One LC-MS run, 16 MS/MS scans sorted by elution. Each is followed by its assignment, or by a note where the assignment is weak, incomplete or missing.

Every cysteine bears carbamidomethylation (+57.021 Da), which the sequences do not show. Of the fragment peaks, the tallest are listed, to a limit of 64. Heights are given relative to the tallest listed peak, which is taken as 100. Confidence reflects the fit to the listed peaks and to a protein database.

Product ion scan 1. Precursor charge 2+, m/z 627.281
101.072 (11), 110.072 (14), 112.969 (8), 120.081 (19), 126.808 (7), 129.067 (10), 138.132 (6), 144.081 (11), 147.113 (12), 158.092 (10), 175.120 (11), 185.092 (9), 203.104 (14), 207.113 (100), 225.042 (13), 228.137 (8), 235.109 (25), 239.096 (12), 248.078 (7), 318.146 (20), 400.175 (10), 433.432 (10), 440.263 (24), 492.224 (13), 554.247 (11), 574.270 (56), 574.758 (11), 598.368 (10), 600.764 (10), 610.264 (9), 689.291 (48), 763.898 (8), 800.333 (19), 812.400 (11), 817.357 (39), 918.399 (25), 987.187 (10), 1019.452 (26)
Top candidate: SFTTQDGNGGNR, near certain
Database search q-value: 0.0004
Measured neutral mass: 1252.547 Da
Order not fixed by the main ion series: S1-F2, G7-N11
Ions assigned: 101.072 (imm(Q)), 120.081 (imm(F)), 158.092 (y1-NH3+), 175.120 (y1+), 185.092 (int TT-H2O), 203.104 (int TT), 207.113 (a2+), 235.109 (b2+), 318.146 (b3-H2O+), 400.175 (y8-H2O++), 574.270 (y6+), 574.758 (y11-H2O++), 689.291 (y7+), 800.333 (y8-NH3+), 817.357 (y8+), 918.399 (y9+), 1019.452 (y10+)

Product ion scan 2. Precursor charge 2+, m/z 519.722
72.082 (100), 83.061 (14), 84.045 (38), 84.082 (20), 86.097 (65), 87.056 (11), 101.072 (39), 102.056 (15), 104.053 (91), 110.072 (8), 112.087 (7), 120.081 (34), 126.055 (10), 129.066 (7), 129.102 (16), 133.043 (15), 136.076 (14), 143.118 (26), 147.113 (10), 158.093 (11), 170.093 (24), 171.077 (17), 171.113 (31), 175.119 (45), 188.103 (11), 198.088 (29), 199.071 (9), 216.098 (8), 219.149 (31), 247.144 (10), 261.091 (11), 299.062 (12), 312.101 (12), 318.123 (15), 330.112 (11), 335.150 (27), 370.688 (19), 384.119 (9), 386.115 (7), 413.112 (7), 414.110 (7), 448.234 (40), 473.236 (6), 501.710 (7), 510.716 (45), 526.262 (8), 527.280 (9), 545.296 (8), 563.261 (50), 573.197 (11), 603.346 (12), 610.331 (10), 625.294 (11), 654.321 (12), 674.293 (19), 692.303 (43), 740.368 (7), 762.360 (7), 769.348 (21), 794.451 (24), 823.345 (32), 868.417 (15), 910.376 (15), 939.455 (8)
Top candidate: QSMEDICR, near certain
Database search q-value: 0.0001
Measured neutral mass: 1037.429 Da
Order not fixed by the main ion series: none
Ions assigned: 84.045 (imm(E-H2O)), 86.097 (imm(L/I)), 101.072 (a1+), 102.056 (imm(E)), 104.053 (imm(M)), 112.087 (imm(R-NH3)), 133.043 (imm(C(cam))), 158.093 (y1-NH3+), 175.119 (y1+), 188.103 (a2+), 198.088 (b2-H2O+), 199.071 (b2-NH3+), 216.098 (b2+), 261.091 (int ME), 318.123 (y2-NH3+), 330.112 (b3-NH3+), 335.150 (y2+), 448.234 (y3+), 510.716 (precursor-H2O++), 563.261 (y4+), 573.197 (b5-H2O+), 674.293 (y5-H2O+), 692.303 (y5+), 823.345 (y6+), 910.376 (y7+)
Further peaks fit a co-eluting peptide: VAVDQYTSR (2+), giving 171.113 (b2+), 526.262 (y4+), 654.321 (y5+), 769.348 (y6+), 868.417 (y7+), 939.455 (y8+)

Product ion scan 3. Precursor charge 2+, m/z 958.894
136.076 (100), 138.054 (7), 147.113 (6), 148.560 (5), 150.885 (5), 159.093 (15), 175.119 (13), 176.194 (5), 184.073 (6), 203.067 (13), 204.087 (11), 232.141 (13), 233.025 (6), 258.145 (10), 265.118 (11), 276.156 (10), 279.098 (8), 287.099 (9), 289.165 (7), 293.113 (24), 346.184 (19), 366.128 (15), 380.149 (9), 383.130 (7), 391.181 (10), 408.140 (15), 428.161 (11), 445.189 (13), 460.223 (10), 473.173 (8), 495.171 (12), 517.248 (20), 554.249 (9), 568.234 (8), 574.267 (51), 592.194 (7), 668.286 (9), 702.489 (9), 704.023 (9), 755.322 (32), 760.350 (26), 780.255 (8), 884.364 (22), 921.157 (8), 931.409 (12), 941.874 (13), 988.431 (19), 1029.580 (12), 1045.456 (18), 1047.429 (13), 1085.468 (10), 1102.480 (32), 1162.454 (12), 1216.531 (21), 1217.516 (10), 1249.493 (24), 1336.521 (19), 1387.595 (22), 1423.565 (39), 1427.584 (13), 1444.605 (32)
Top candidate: GGGDWGGNNGGGGNWGGNGGGR, near certain
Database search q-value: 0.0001
Measured neutral mass: 1915.773 Da
Order not fixed by the main ion series: G1-D4, G7-N8, G13-N14
Ions assigned: 159.093 (imm(W)), 175.119 (y1+), 232.141 (y2+), 287.099 (b4+), 289.165 (y3+), 346.184 (y4+), 460.223 (y5+), 473.173 (b5+), 517.248 (y6+), 574.267 (y7+), 760.350 (y8+), 931.409 (y10+), 988.431 (y11+), 1045.456 (y12+), 1102.480 (y13+), 1216.531 (y14+), 1387.595 (y16+), 1427.584 (y17-NH3+), 1444.605 (y17+)

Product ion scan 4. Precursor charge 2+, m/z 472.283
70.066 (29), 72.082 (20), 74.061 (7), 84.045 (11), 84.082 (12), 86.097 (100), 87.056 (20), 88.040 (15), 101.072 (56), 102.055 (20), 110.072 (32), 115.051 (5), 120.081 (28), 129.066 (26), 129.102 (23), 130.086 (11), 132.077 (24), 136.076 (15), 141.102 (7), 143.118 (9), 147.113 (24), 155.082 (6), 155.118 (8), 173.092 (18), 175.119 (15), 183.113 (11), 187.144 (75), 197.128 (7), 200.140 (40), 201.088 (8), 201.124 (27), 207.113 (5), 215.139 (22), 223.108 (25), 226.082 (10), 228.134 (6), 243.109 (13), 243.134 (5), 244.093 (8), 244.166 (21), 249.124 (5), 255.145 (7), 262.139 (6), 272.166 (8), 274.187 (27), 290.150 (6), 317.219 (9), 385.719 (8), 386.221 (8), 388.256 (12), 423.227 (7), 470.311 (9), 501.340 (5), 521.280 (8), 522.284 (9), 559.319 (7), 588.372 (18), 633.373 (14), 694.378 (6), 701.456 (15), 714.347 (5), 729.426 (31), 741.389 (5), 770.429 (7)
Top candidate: NQLSLAGLK, near certain
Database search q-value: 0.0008
Measured neutral mass: 942.551 Da
Order not fixed by the main ion series: N1-Q2, G7-L8
Ions assigned: 84.045 (imm(Q-NH3)), 84.082 (imm(K-NH3)), 86.097 (imm(L/I)), 87.056 (a1+), 101.072 (imm(Q)), 129.102 (y1-H2O+), 130.086 (y1-NH3+), 147.113 (y1+), 226.082 (b2-NH3+), 243.109 (b2+), 317.219 (y3+), 388.256 (y4+), 501.340 (y5+), 588.372 (y6+), 701.456 (y7+)
Further peaks fit a co-eluting peptide: GADIEGVHYVVPR (3+), giving 129.066 (b2+), 175.119 (y1+), 244.093 (b3+), 470.311 (y4+), 633.373 (y5+), 770.429 (y6+)

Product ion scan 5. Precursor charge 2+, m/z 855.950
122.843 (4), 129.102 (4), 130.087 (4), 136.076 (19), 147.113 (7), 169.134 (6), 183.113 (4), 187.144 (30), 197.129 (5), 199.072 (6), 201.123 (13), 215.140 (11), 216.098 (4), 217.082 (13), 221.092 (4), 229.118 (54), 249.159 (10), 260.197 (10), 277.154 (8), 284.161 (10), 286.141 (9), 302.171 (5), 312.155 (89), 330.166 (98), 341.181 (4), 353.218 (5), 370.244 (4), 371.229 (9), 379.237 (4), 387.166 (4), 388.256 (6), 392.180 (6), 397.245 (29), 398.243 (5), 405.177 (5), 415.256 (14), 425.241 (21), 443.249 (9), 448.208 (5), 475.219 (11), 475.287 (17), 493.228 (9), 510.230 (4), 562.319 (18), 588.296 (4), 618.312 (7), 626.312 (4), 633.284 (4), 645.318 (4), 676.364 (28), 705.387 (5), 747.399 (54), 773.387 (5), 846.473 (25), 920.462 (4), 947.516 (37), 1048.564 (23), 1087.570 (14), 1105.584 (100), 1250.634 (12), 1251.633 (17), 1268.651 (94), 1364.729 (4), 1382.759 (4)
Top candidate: LDTIYGTTVANSSQLK, near certain
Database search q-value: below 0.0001
Measured neutral mass: 1709.885 Da
Order not fixed by the main ion series: L1-D2
Ions assigned: 129.102 (y1-H2O+), 130.087 (y1-NH3+), 136.076 (imm(Y)), 147.113 (y1+), 187.144 (int TI-CO), 197.129 (int TI-H2O), 199.072 (int DT-H2O), 201.123 (a2+), 215.140 (int TI), 216.098 (int SQ), 217.082 (int DT), 221.092 (int YG), 229.118 (b2+), 249.159 (int IY-CO), 260.197 (y2+), 277.154 (int IY), 302.171 (a3+), 312.155 (b3-H2O+), 330.166 (b3+), 370.244 (y3-H2O+), 371.229 (y3-NH3+), 388.256 (y3+), 415.256 (a4+), 425.241 (b4-H2O+), 443.249 (b4+), 475.287 (y4+), 493.228 (int DTIY), 562.319 (y5+), 626.312 (y12-NH3++), 645.318 (b6-H2O+), 676.364 (y6+), 747.399 (y7+), 846.473 (y8+), 947.516 (y9+), 1048.564 (y10+), 1087.570 (y11-H2O+), 1105.584 (y11+), 1250.634 (y12-H2O+), 1251.633 (y12-NH3+), 1268.651 (y12+)

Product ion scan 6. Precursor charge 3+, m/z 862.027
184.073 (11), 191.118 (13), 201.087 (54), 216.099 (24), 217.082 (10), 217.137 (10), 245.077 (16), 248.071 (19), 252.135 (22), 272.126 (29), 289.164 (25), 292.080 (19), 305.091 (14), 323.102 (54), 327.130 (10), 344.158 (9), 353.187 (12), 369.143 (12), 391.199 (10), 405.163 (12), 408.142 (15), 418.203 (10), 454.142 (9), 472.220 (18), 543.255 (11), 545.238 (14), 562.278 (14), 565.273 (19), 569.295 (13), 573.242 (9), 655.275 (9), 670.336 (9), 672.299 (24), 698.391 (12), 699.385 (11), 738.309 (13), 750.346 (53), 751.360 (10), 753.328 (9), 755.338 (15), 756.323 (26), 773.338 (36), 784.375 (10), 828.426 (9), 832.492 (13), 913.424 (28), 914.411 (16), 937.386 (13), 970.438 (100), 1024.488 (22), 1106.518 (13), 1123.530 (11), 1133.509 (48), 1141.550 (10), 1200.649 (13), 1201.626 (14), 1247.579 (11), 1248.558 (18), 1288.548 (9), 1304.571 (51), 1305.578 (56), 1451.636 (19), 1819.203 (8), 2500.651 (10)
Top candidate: TNQQAETPATVAESQDEGCLMCSG, very likely
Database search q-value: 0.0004
Measured neutral mass: 2583.059 Da
Order not fixed by the main ion series: T1-N2, P8-V11, A12-L20, C22-G24
Ions assigned: 216.099 (b2+), 305.091 (y3-H2O+), 323.102 (y3+), 327.130 (b3-NH3+), 344.158 (b3+), 405.163 (int CLM), 454.142 (y4+), 472.220 (b4+), 543.255 (b5+), 569.295 (int PATVAE), 655.275 (b6-NH3+), 672.299 (b6+), 755.338 (b7-H2O+), 756.323 (b7-NH3+), 773.338 (b7+), 1024.488 (b10-H2O+), 1123.530 (b11-H2O+), 1141.550 (b11+)

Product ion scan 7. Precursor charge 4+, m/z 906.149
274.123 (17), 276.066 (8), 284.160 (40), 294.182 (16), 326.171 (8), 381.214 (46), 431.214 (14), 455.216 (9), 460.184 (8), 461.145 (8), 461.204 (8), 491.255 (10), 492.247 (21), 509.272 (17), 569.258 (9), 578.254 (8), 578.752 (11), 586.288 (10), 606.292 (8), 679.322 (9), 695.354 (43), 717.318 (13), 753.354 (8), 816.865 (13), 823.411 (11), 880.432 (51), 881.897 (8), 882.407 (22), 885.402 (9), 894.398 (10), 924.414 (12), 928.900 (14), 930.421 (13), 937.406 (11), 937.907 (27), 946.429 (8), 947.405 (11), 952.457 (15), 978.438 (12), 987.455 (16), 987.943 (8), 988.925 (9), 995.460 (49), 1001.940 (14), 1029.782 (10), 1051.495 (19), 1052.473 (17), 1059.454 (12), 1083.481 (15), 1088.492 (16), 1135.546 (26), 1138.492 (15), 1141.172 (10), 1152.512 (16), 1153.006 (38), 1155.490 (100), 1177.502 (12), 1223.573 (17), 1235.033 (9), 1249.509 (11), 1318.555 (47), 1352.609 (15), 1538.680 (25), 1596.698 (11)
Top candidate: TTVESGSGGEELWHHPDIENQYCDGQWQSFK, very likely
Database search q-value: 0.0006
Measured neutral mass: 3620.567 Da
Order not fixed by the main ion series: T1-E4, S5-N20, F30-K31
Ions assigned: 276.066 (int CD), 284.160 (b3-H2O+), 294.182 (y2+), 326.171 (int PDI), 381.214 (y3+), 431.214 (b4+), 455.216 (int PDIE), 461.145 (int CDGQ), 461.204 (int WHH), 492.247 (y4-NH3+), 509.272 (y4+), 569.258 (int PDIEN), 578.254 (y9++), 578.752 (y9++ isotope), 695.354 (y5+), 823.411 (y6+), 880.432 (y7+), 978.438 (y8-NH3+), 995.460 (y8+), 1088.492 (b20++), 1152.512 (b21++), 1153.006 (b21++ isotope), 1155.490 (y9+), 1318.555 (y10+)

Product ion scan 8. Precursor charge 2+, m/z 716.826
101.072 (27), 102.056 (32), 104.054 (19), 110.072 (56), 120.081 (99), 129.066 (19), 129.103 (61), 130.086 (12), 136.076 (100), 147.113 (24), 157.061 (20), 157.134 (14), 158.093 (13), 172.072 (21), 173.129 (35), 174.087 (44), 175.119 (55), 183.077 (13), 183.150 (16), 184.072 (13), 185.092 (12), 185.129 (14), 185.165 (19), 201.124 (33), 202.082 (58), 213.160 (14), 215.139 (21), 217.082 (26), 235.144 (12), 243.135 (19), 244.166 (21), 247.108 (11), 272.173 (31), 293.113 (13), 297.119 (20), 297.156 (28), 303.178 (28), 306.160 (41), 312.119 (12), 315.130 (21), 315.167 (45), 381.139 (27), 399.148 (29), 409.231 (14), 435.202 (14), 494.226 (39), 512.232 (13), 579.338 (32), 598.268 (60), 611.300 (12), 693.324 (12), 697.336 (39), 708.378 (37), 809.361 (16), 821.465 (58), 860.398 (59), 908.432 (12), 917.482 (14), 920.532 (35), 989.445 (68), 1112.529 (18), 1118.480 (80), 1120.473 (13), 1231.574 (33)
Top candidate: NSLEEYVYEMR, near certain
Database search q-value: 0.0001
Measured neutral mass: 1431.637 Da
Order not fixed by the main ion series: N1-S2
Ions assigned: 102.056 (imm(E)), 104.054 (imm(M)), 136.076 (imm(Y)), 158.093 (y1-NH3+), 174.087 (a2+), 175.119 (y1+), 184.072 (b2-H2O+), 202.082 (b2+), 297.156 (b3-H2O+), 306.160 (y2+), 315.167 (b3+), 435.202 (y3+), 598.268 (y4+), 697.336 (y5+), 860.398 (y6+), 989.445 (y7+), 1118.480 (y8+), 1231.574 (y9+)

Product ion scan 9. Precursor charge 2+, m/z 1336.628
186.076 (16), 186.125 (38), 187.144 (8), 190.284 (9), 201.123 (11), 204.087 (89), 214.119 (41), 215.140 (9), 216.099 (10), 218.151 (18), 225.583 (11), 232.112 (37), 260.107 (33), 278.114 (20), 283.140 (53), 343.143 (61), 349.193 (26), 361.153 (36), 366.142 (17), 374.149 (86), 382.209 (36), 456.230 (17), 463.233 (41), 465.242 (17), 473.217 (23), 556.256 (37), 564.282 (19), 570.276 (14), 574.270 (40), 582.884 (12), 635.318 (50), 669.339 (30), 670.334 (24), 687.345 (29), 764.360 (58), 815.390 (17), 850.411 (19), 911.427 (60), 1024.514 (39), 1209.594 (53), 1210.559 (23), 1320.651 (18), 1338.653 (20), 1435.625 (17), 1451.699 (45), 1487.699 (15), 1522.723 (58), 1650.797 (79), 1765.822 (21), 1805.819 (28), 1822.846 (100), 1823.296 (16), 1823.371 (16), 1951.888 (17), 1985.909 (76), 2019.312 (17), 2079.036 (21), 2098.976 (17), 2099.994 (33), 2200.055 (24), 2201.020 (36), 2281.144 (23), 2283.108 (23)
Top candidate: NVCVTLYGDGAANQGQLFEATNMAK, near certain
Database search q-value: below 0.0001
Measured neutral mass: 2671.241 Da
Order not fixed by the main ion series: N1-V2, G10-A11, G15-Q16, A24-K25
Ions assigned: 186.125 (a2+), 187.144 (int TL-CO), 201.123 (y2-NH3+), 214.119 (b2+), 215.140 (int TL), 216.099 (int TN), 218.151 (y2+), 232.112 (int VC-CO), 260.107 (int VC), 343.143 (int CVT-H2O), 349.193 (y3+), 361.153 (int CVT), 374.149 (b3+), 463.233 (y4+), 473.217 (b4+), 556.256 (b5-H2O+), 564.282 (y5+), 574.270 (b5+), 635.318 (y6+), 669.339 (y12++), 670.334 (b6-NH3+), 687.345 (b6+), 764.360 (y7+), 850.411 (b7+), 911.427 (y8+), 1024.514 (y9+), 1209.594 (y11+), 1451.699 (y13+), 1522.723 (y14+), 1650.797 (y16+), 1765.822 (y17+), 1805.819 (y18-NH3+), 1822.846 (y18+), 1985.909 (y19+), 2098.976 (y20+), 2099.994 (y20+ isotope), 2200.055 (y21+)

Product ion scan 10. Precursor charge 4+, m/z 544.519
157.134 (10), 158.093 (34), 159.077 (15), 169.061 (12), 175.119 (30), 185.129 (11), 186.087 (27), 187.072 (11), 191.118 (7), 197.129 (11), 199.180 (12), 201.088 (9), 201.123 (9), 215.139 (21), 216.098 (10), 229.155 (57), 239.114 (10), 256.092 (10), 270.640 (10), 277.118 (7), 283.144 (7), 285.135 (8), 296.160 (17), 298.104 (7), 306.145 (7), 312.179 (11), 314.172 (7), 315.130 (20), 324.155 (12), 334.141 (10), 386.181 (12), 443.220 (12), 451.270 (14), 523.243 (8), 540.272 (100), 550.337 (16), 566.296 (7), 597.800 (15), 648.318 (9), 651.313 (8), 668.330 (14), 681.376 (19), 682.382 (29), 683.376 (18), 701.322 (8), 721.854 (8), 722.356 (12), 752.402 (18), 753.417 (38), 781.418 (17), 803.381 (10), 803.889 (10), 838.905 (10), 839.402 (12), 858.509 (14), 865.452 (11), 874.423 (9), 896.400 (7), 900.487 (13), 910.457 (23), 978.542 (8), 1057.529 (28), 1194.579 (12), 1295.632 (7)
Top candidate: NAELAAYFTHFELQPMHR, near certain
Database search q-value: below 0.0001
Measured neutral mass: 2174.047 Da
Order not fixed by the main ion series: N1-A2
Ions assigned: 157.134 (int LA-CO), 158.093 (a2+), 169.061 (b2-NH3+), 175.119 (y1+), 185.129 (int LA), 186.087 (b2+), 201.088 (int AE), 239.114 (int TH), 270.640 (y4++), 277.118 (int FE), 285.135 (int HF), 296.160 (int AEL-H2O), 298.104 (b3-NH3+), 306.145 (int AAY), 312.179 (y2+), 314.172 (int AEL), 315.130 (b3+), 386.181 (int FTH), 443.220 (y3+), 523.243 (y4-NH3+), 540.272 (y4+), 597.800 (y9++), 648.318 (y10++), 668.330 (y5+), 721.854 (y11++), 722.356 (y11++ isotope), 781.418 (y6+), 803.381 (y12++), 803.889 (y12++ isotope), 838.905 (y13++), 839.402 (y13++ isotope), 874.423 (y14++), 910.457 (y7+), 1057.529 (y8+), 1194.579 (y9+), 1295.632 (y10+)
Further peaks fit a co-eluting peptide: DAFAMVYLR (2+), giving 187.072 (b2+), 334.141 (b3+), 451.270 (y3+), 550.337 (y4+), 681.376 (y5+)

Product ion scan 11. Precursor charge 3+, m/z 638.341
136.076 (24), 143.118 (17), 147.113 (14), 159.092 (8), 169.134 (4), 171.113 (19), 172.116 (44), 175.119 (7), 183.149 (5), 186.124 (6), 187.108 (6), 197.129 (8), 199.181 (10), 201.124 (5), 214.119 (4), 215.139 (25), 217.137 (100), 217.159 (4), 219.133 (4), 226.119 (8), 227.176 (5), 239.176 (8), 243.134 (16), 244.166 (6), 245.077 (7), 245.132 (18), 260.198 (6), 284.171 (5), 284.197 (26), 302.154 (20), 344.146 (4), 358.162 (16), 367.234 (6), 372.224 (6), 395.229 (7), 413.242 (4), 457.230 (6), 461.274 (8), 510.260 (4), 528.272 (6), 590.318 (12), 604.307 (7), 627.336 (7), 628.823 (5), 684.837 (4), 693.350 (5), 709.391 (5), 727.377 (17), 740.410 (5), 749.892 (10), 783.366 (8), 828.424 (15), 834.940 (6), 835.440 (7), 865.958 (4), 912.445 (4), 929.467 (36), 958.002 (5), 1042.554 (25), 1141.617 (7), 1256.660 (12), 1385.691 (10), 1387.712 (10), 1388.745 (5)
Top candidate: MIGLLEDVITTHESNIK, near certain
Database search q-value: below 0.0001
Measured neutral mass: 1912.001 Da
Order not fixed by the main ion series: M1-I2, S14-N15
Ions assigned: 143.118 (int IG-CO), 147.113 (y1+), 171.113 (int IG), 197.129 (int IT-H2O), 199.181 (int LL-CO), 215.139 (int IT), 217.137 (a2+), 227.176 (int LL), 243.134 (int LE), 245.077 (int ED), 245.132 (b2+), 260.198 (y2+), 284.197 (int IGL), 302.154 (b3+), 344.146 (int EDV), 358.162 (int LED), 413.242 (int GLLE), 457.230 (int LEDV), 461.274 (y4+), 590.318 (y5+), 628.823 (y11++), 684.837 (y12-NH3++), 693.350 (y12++), 727.377 (y6+), 749.892 (y13++), 828.424 (y7+), 834.940 (y15++), 835.440 (y15++ isotope), 912.445 (y8-NH3+), 929.467 (y8+), 1042.554 (y9+), 1141.617 (y10+), 1256.660 (y11+), 1385.691 (y12+)

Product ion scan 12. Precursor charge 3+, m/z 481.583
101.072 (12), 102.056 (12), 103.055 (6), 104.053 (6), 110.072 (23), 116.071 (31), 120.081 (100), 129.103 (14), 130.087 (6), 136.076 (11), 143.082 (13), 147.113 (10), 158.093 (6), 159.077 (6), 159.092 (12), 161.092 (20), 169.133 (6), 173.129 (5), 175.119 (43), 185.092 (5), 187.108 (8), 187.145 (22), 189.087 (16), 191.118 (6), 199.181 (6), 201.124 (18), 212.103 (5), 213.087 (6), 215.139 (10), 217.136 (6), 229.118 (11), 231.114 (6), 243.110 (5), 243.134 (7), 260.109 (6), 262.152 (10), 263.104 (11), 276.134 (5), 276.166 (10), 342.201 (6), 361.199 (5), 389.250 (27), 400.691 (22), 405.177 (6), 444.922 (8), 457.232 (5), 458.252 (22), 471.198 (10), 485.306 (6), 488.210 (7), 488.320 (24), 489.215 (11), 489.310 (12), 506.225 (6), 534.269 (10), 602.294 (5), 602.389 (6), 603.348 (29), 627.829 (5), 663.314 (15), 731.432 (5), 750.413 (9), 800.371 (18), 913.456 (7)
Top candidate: STLDIIHEMIDR, near certain
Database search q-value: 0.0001
Measured neutral mass: 1441.727 Da
Order not fixed by the main ion series: S1-T2, L3-I5, M9-D11
Ions assigned: 102.056 (imm(E)), 104.053 (imm(M)), 110.072 (imm(H)), 158.093 (y1-NH3+), 161.092 (a2+), 175.119 (y1+), 189.087 (b2+), 342.201 (int LDI), 400.691 (y6++), 457.232 (y7++), 534.269 (y4+), 627.829 (y10++), 663.314 (y5+), 800.371 (y6+), 913.456 (y7+)

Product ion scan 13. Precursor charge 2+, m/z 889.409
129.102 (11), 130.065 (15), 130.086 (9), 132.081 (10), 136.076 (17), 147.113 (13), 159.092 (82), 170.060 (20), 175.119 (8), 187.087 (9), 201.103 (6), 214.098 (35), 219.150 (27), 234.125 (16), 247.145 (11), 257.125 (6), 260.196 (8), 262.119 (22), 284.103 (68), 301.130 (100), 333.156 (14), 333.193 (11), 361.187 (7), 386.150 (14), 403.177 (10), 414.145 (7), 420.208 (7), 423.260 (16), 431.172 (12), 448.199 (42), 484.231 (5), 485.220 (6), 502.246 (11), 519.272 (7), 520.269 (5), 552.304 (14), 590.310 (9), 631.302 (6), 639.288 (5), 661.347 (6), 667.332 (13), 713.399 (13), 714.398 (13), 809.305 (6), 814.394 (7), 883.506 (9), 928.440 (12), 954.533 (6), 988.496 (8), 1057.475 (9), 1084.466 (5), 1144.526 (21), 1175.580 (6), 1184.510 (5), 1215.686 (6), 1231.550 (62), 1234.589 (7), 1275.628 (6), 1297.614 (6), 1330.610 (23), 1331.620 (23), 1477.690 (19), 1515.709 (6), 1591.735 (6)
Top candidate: WNFVSSENFDEYLK, near certain
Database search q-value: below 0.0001
Measured neutral mass: 1776.803 Da
Order not fixed by the main ion series: none
Ions assigned: 129.102 (y1-H2O+), 130.086 (y1-NH3+), 136.076 (imm(Y)), 147.113 (y1+), 159.092 (imm(W)), 219.150 (int FV-CO), 234.125 (int NF-CO), 247.145 (int FV), 260.196 (y2+), 262.119 (int NF), 284.103 (b2-NH3+), 301.130 (b2+), 361.187 (int NFV), 420.208 (a3+), 423.260 (y3+), 431.172 (b3-NH3+), 448.199 (b3+), 552.304 (y4+), 667.332 (y5+), 814.394 (y6+), 928.440 (y7+), 1057.475 (y8+), 1144.526 (y9+), 1231.550 (y10+), 1330.610 (y11+), 1331.620 (y11+ isotope), 1477.690 (y12+), 1591.735 (y13+)

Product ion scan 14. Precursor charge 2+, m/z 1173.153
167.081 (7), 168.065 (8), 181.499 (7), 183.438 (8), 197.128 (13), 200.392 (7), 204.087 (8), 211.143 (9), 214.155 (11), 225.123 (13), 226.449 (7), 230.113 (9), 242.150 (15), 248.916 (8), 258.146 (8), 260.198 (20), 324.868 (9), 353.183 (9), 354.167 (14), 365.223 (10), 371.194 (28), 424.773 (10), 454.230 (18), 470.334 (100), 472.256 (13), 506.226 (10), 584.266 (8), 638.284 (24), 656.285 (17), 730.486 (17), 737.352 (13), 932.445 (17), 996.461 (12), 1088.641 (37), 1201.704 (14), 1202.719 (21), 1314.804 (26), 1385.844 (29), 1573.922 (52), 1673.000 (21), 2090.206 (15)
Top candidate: QLETNSVSTALITQEFLPLLK, near certain
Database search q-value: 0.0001
Measured neutral mass: 2344.291 Da
Order not fixed by the main ion series: Q1-L2, T4-S6, S8-T9, T13-E15, F16-L17, P18-L19, L20-K21
Ions assigned: 211.143 (int LP), 214.155 (a2+), 225.123 (b2-NH3+), 230.113 (int TQ), 242.150 (b2+), 260.198 (y2+), 353.183 (b3-H2O+), 354.167 (b3-NH3+), 371.194 (b3+), 454.230 (b4-H2O+), 470.334 (y4+), 506.226 (int TQEF), 656.285 (b6-NH3+), 730.486 (y6+), 1088.641 (y9+), 1314.804 (y11+), 1385.844 (y12+), 1573.922 (y14+), 1673.000 (y15+)

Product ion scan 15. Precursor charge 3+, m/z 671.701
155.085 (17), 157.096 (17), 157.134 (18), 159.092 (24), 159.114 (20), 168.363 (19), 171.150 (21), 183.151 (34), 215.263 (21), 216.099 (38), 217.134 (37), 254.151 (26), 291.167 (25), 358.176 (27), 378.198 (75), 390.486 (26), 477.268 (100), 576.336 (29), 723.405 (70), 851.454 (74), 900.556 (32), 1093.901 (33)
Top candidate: ALPLPFGGYFVQFVVSSGK, very likely
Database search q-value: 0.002
Measured neutral mass: 2012.081 Da
Order not fixed by the main ion series: A1-Q12, S17-K19
Ions assigned: 157.134 (a2+), 291.167 (y3+), 378.198 (y4+), 477.268 (y5+), 576.336 (y6+), 723.405 (y7+)

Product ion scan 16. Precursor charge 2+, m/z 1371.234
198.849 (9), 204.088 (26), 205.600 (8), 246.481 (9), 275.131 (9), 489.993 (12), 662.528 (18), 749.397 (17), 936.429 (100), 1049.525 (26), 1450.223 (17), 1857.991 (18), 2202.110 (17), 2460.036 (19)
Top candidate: LVGEDGLTVLLNNAGILLPYDVEGEK, toss-up
Measured neutral mass: 2740.453 Da
Ions assigned: 936.429 (y8+), 1049.525 (y9+), 1857.991 (y17+)

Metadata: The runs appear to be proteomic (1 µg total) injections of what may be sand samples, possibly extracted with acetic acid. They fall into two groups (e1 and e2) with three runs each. The peptides come from proteins digested with trypsin. The technique used to fragment the peptides was HCD.